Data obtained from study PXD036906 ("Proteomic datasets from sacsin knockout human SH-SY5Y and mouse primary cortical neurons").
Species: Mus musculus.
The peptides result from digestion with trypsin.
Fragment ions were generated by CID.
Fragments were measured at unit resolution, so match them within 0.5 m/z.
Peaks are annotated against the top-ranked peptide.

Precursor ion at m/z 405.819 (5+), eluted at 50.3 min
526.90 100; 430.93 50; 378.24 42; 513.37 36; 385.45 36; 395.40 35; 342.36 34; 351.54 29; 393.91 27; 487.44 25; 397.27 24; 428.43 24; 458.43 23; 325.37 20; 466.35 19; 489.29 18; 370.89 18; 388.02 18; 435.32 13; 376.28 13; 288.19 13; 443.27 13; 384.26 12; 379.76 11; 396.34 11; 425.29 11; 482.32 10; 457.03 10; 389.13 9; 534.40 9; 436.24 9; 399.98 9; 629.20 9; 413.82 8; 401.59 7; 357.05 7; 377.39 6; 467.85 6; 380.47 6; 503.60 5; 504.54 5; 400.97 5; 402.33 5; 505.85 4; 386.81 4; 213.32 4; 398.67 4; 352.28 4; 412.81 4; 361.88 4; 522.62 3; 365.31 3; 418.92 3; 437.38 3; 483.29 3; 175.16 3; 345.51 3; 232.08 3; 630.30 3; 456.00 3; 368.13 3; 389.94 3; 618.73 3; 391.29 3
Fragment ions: y(1) (175.16), y(2) (288.19), y(8)^3 (325.37), b(5)^2 (393.91), y(6)^2 (395.40), y(3) (425.29), y(7)^2 (430.93), b(6)^2 (458.43), y(4) (482.32), y(8)^2 (487.44), b(7)^2 (526.90), y(5) (629.20), y(5) 13C (630.30)
What it could be:
1. (tmt)-TGLREEHLAC(cam)FGHLR | very strong
PTMs: a TMT 6/10/11-plex tag on the N-terminus and carbamidomethylation on C10 | Cleavages seen: 10 of 14 | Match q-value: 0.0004 | From protein: Coiled-coil domain-containing protein 97 (Ccdc97, Q9DBT3) | Residues: 113-127 | Residues the ladder does not order: T1-E5